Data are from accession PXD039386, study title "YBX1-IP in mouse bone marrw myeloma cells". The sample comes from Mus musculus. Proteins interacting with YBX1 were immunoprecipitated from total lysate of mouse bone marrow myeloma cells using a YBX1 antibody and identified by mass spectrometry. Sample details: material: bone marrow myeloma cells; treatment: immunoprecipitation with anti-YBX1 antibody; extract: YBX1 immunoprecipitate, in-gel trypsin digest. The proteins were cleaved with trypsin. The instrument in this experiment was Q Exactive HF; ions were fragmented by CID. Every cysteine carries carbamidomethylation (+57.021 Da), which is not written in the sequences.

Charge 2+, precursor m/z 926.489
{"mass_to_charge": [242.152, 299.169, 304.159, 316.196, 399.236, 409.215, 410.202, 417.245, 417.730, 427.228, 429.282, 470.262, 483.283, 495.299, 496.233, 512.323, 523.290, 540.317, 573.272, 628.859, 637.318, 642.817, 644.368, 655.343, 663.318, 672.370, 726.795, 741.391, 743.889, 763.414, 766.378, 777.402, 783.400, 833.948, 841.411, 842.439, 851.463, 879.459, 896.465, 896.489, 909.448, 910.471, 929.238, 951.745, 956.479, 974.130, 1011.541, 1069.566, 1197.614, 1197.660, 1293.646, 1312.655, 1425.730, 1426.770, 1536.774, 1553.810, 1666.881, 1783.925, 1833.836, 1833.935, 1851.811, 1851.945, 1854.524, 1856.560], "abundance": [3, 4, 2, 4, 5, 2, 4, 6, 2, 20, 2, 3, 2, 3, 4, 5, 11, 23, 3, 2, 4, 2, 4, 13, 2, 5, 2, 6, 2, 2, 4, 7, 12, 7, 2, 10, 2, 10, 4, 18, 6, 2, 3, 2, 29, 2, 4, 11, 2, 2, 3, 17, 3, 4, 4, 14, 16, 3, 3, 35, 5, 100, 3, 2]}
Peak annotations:
* 304.159 = y2
* 417.245 = y3
* 644.368 = y5
* 741.391 = y6
* 842.439 = y7
* 956.479 = y8
* 1069.566 = y9
* 1197.614 = y10
* 1312.655 = y11
* 1425.730 = y12
* 1553.810 = y13
* 777.402 = y13^2
* 1666.881 = y14
* 833.948 = y14^2
* 299.169 = b3
* 427.228 = b4
* 540.317 = b5
* 655.343 = b6
* 783.400 = b7
* 896.489 = b8
* 399.236 = y3-18
* 1536.774 = y13-17
* 409.215 = b4-18
* 410.202 = b4-17
* 523.290 = b5-17
* 766.378 = b7-17
* 879.459 = b8-17
* 512.323 = a5
* 242.152 = internal LQ
* 470.262 = internal LQID
Best match: ANLQIDQINTD(-h2o)LNLER - 0.85; alternatively anything else - 0.15
Modifications: dehydration on D11; Molecular formula: C78H130N24O28; Monoisotopic mass: 1850.9486 Da; Bond coverage: 12 of 15; Taxon: Mus musculus; Precursor neutral mass: 1850.963 Da